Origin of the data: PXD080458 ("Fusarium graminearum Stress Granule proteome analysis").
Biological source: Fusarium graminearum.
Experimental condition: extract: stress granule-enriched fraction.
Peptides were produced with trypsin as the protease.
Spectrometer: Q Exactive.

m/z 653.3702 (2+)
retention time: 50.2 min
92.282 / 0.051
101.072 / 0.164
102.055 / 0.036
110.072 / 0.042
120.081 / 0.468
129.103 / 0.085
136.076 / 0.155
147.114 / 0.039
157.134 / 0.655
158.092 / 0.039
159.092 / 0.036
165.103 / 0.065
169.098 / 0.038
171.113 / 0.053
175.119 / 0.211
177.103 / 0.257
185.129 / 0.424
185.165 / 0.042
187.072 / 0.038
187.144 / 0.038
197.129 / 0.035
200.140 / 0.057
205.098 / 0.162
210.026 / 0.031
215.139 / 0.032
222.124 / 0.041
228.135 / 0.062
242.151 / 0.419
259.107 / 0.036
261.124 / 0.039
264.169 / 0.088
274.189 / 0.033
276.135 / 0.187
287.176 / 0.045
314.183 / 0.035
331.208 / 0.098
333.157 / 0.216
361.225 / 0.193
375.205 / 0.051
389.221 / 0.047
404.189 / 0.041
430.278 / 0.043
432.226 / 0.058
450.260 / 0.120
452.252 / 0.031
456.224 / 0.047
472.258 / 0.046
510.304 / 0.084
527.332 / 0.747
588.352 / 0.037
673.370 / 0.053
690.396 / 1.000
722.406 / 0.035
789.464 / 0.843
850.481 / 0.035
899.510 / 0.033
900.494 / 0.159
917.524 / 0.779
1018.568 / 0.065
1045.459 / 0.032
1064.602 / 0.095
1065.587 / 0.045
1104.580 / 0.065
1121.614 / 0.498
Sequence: ALGFQVYPVGVR (almost certain)
Modifications: none
Calculated mass: 1304.7241 Da
Precursor mass error: +1.3 ppm
Explained intensity: 86%
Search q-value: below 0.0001
Measured neutral mass: 1304.726 Da
Stretches of unproven order: A1-L2
Labelled peaks:
y1: 175.119
y2: 274.189
y3: 331.208
y4: 430.278
y5: 527.332
y6: 690.396
y7: 789.464
y8: 917.524
y9: 1064.602
y10: 1121.614
b2: 185.129
b3: 242.151
b4: 389.221
y1-NH3: 158.092
y3-NH3: 314.183
y5-NH3: 510.304
y6-NH3: 673.370
y8-NH3: 900.494
y10-NH3: 1104.580
a2: 157.134
a4: 361.225
internal LG: 171.113
internal GF-CO: 177.103
internal PV: 197.129
internal QV-CO: 200.140
internal GF: 205.098
internal QV: 228.135
internal YP: 261.124
internal FQ: 276.135
internal GFQ: 333.157
internal FQV: 375.205
internal GFQV: 432.226
immonium Q: 101.072
immonium F: 120.081
immonium Y: 136.076